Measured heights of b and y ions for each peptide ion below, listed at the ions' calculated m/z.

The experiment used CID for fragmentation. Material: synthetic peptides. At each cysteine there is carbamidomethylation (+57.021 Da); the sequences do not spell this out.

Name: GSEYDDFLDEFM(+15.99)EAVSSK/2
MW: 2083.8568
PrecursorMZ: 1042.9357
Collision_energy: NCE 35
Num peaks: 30
321.177 19 y3
420.245 10 y4
437.167 3 b4
491.282 9 y5
552.194 6 b5
579.753 3 y10++
620.325 13 y6
667.221 7 b6
709.829 4 y12++
767.360 23 y7
814.289 21 b7
824.856 2 y14++
906.388 21 y15++
914.429 44 y8
927.373 35 b8
970.909 4 y16++
1014.425 7 y17++
1158.498 100 y10
1171.443 10 b10
1271.582 63 y11
1318.511 11 b11
1418.651 39 y12
1465.546 7 b12
1533.678 25 y13
1594.589 9 b13
1648.705 17 y14
1665.626 12 b14
1764.695 37 b15
1851.727 6 b16
1938.759 2 b17

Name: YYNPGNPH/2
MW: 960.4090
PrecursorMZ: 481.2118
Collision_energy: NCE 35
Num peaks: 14
156.077 1 y1
253.130 8 y2
261.127 2 y5++
318.148 12 y6++
327.134 46 b2
367.172 3 y3
399.680 1 y7++
424.194 5 y4
441.177 46 b3
521.247 100 y5
595.251 3 b5
635.290 94 y6
709.294 5 b6
798.353 3 y7

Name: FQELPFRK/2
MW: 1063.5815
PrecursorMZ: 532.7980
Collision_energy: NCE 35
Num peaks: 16
274.171 1 y4++
276.134 46 b2
303.214 3 y2
395.235 3 y6++
405.177 37 b3
450.282 22 y3
459.264 8 y7++
459.745 8 b7++
518.261 17 b4
547.335 100 y4
615.314 1 b5
660.419 48 y5
762.382 1 b6
789.462 100 y6
917.520 2 y7
918.483 6 b7

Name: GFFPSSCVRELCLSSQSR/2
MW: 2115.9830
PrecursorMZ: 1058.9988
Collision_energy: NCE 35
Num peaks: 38
352.166 5 b3
390.210 5 y3
477.242 37 y4
536.250 10 b5
564.274 37 y5
618.312 15 y10++
623.282 7 b6
640.808 5 b11++
667.846 10 y11++
677.358 34 y6
720.824 2 b12++
747.861 7 y12++
777.366 10 b13++
783.313 10 b7
791.377 27 y13++
820.882 15 b14++
834.893 10 y14++
837.388 54 y7
864.398 7 b15++
882.381 10 b8
883.420 61 y15++
928.427 10 b16++
950.472 100 y8
956.954 15 y16++
971.943 2 b17++
1030.488 24 y17++
1038.483 59 b9
1079.515 63 y9
1167.525 49 b10
1235.616 7 y10
1280.609 34 b11
1334.685 5 y11
1440.640 15 b12
1553.724 24 b13
1640.756 12 b14
1727.788 17 b15
1855.847 5 b16
1942.879 34 b17

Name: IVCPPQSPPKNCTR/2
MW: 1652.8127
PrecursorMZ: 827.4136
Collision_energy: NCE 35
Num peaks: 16
373.190 3 b3
436.197 2 y3
550.240 4 y4
592.796 5 y10++
641.322 100 y11++
695.354 2 b6
721.337 47 y12++
770.872 3 y13++
775.388 3 y6
782.387 8 b7
872.441 26 y7
959.473 10 y8
1087.531 2 y9
1184.584 7 y10
1281.637 18 y11
1441.667 1 y12

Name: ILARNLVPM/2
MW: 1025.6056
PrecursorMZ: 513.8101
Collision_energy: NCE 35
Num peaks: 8
247.111 71 y2
346.180 2 y3
390.758 1 b7++
439.285 5 b8++
457.268 5 y8++
681.441 3 b6
780.509 100 b7
800.445 2 y7

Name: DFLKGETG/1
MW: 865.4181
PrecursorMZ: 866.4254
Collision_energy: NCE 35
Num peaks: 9
263.103 13 b2
376.187 24 b3
491.246 45 y5
504.282 10 b4
561.303 19 b5
604.330 27 y6
690.346 100 b6
751.398 47 y7
791.393 52 b7

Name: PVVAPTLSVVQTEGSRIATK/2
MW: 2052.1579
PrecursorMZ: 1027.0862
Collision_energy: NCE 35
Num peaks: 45
296.197 9 b3
319.198 1 y3
367.234 19 b4
432.282 2 y4
464.287 7 b5
545.796 5 y10++
588.383 7 y5
595.330 2 y11++
644.865 1 y12++
675.415 7 y6
678.419 12 b7
688.381 1 y13++
732.436 35 y7
744.923 7 y14++
765.451 6 b8
795.446 2 y15++
811.449 6 b16++
843.973 99 y16++
861.479 22 y8
864.519 6 b9
867.991 11 b17++
879.491 51 y17++
903.510 14 b18++
929.026 43 y18++
954.033 23 b19++
962.527 56 y9
963.587 67 b10
978.560 15 y19++
1090.585 27 y10
1091.646 20 b11
1189.654 54 y11
1192.694 4 b12
1288.722 33 y12
1321.736 11 b13
1375.754 53 y13
1378.758 6 b14
1465.790 9 b15
1488.838 17 y14
1589.886 10 y15
1621.891 6 b16
1686.938 100 y16
1734.975 5 b17
1757.976 11 y17
1806.012 2 b18
1857.044 4 y18

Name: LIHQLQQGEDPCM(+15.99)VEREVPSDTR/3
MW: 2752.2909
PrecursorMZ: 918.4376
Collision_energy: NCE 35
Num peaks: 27
276.167 15 y2
364.234 6 b3
480.249 2 y8++
492.293 7 b4
575.278 5 y5
605.377 10 b5
674.347 2 y6
733.436 8 b6
796.364 100 y13++
803.389 1 y7
853.877 14 y14++
861.494 11 b7
897.911 35 b15++
946.909 17 y16++
975.962 1 b16++
1010.939 4 y17++
1040.483 3 b17++
1047.558 5 b9
1074.968 14 y18++
1090.017 12 b18++
1131.510 24 y19++
1162.585 35 b10
1187.601 9 y10
1195.539 14 y20++
1239.573 50 b21++
1264.069 4 y21++
1591.720 1 y13

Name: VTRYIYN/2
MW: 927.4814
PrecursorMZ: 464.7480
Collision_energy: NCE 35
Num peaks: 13
133.061 6 y1
201.123 4 b2
296.124 56 y2
357.224 4 b3
398.721 8 b6++
409.208 3 y3
415.214 1 y6++
520.288 5 b4
572.271 4 y4
633.372 71 b5
728.373 14 y5
796.435 100 b6
829.420 6 y6

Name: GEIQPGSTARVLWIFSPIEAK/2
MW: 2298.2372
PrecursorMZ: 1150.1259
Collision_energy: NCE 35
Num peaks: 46
347.193 2 y3
428.214 2 b4
460.277 2 y4
499.257 2 b10++
525.267 1 b5
557.329 40 y5
644.361 32 y6
651.876 1 y11++
669.320 6 b7
698.373 3 b13++
754.915 3 b14++
765.446 2 y13++
770.368 2 b8
791.430 38 y7
815.969 3 y14++
828.449 3 b15++
841.405 2 b9
859.485 3 y15++
871.965 5 b16++
887.996 3 y16++
904.514 39 y8
920.491 2 b17++
936.523 100 y17++
977.033 5 b18++
997.506 20 b10
1000.552 13 y18++
1041.555 12 b19++
1057.094 76 y19++
1077.073 6 b20++
1090.593 31 y9
1096.575 15 b11
1121.615 6 y20++
1203.677 11 y10
1209.659 44 b12
1302.746 7 y11
1395.738 41 b13
1458.847 4 y12
1508.822 61 b14
1529.884 5 y13
1630.932 4 y14
1655.890 62 b15
1717.964 3 y15
1742.922 42 b16
1774.985 3 y16
1872.038 26 y17
1953.059 10 b18

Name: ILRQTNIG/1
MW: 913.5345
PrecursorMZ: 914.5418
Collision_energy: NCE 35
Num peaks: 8
383.277 53 b3
511.335 14 b4
532.273 5 y5
612.383 11 b5
688.374 48 y6
726.426 83 b6
801.458 16 y7
839.510 100 b7